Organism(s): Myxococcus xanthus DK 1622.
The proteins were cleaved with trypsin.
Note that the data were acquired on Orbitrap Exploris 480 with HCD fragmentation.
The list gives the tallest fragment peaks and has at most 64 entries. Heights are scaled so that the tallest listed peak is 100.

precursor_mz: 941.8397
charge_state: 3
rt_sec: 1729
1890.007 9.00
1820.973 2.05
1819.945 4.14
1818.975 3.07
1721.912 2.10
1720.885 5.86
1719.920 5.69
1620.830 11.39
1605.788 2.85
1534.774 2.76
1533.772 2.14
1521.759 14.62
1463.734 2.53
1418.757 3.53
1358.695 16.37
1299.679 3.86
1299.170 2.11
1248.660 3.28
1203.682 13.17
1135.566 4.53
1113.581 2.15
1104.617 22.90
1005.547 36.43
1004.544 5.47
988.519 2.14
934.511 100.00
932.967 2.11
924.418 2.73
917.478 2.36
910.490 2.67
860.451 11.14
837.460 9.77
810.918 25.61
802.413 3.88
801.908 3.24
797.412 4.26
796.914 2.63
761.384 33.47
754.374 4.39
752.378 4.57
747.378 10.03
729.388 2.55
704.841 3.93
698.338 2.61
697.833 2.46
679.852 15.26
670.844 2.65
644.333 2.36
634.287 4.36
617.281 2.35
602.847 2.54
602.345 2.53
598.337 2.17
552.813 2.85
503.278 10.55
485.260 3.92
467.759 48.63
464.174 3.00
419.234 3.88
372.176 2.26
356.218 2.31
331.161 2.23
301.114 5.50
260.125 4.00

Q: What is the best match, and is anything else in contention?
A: LLEELYSRPDAAYVVVAPPSHEVLR
Confidence: very strong

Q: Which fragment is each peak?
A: 356.22 (b3), 372.18 (LEE internal), 419.23 (y7^2), 467.76 (y8^2), 485.26 (b4), 503.28 (y9^2), 552.81 (y10^2), 602.35 (y11^2), 602.85 (y11^2+i), 644.33 (b11^2), 670.84 (b12-H2O^2), 679.85 (b12^2), 752.38 (b13-H2O^2), 761.38 (b13^2), 801.91 (b14-H2O^2), 802.41 (b14-H2O^2+i), 810.92 (b14^2), 837.46 (y7), 860.45 (b15^2), 910.49 (y17^2), 917.48 (y8-NH3), 934.51 (y8), 988.52 (y9-NH3), 1004.54 (b8), 1005.55 (y9), 1104.62 (y10), 1113.58 (y20^2), 1203.68 (y11), 1299.17 (y23^2), 1299.68 (y23^2+i), 1358.70 (b12), 1521.76 (b13), 1620.83 (b14), 1818.98 (b16), 1890.01 (b17)
Likely also present: DGQYGLIEPHAPAIAATGT (2+), giving 301.11 (b3), 464.17 (b4), 634.29 (b6), 1248.66 (y13), 1418.76 (y15), 1533.77 (b15)